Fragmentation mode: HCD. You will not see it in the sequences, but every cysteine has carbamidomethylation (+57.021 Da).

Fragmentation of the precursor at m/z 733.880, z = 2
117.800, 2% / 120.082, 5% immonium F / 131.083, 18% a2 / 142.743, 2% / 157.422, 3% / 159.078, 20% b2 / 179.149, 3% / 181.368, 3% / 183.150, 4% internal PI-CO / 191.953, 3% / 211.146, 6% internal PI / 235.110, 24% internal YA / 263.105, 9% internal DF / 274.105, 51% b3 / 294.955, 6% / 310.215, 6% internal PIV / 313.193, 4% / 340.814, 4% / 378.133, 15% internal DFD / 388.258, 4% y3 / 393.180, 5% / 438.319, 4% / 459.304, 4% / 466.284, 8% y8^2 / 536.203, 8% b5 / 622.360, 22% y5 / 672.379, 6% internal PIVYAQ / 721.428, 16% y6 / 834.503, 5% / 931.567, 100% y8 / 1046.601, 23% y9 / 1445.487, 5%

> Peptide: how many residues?
A total of 13 residues.

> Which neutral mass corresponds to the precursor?
Using (m/z − 1.00728) × 2, the mass is 1465.745 Da.

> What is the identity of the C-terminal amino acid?
K = lysine.

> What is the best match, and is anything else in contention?
1) SADFDPIVYAQIK, probability 90%

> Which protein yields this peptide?
Transmembrane protein C1orf162 (C1orf162, Q8NEQ5), residues 140 to 152.

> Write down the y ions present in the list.
y3, y5, y6, y8 and y9.

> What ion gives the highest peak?
Ion y8 is the peak at m/z 931.567: the last 8 residues (PIVYAQIK), charge 1+.